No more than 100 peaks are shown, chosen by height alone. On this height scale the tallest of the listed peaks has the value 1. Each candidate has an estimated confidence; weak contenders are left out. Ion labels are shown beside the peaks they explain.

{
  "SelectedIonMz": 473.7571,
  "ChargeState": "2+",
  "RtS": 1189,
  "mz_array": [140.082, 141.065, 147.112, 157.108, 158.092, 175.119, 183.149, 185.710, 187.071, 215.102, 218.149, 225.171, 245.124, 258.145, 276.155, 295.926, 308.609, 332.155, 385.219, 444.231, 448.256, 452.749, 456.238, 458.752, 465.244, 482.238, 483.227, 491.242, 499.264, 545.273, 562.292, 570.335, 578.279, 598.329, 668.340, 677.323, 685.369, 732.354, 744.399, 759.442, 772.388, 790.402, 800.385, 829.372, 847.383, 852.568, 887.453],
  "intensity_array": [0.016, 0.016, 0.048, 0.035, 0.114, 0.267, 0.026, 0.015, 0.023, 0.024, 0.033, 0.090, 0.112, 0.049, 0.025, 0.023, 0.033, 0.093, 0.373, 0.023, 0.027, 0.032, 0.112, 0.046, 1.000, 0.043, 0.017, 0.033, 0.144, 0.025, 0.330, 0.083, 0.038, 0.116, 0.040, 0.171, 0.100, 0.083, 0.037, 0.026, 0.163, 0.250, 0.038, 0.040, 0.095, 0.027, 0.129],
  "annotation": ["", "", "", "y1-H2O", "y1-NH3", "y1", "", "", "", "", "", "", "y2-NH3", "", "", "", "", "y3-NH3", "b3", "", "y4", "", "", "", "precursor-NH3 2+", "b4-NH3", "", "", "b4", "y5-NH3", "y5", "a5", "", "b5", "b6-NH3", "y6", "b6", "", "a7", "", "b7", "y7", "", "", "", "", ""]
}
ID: RIDNVSSR
Confidence: firm
Other candidates: -
Formula: C37H67N15O14
Monoisotopic mass: 945.4992 Da
Error: +0.5 ppm
Explained intensity: 75%
Bond coverage: 7 of 7
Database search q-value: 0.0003

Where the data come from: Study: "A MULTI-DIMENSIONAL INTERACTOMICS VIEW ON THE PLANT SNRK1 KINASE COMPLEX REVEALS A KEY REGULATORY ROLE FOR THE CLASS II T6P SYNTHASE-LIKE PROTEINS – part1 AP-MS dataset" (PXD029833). organism=Arabidopsis thaliana. The protein sample was treated with trypsin for digestion.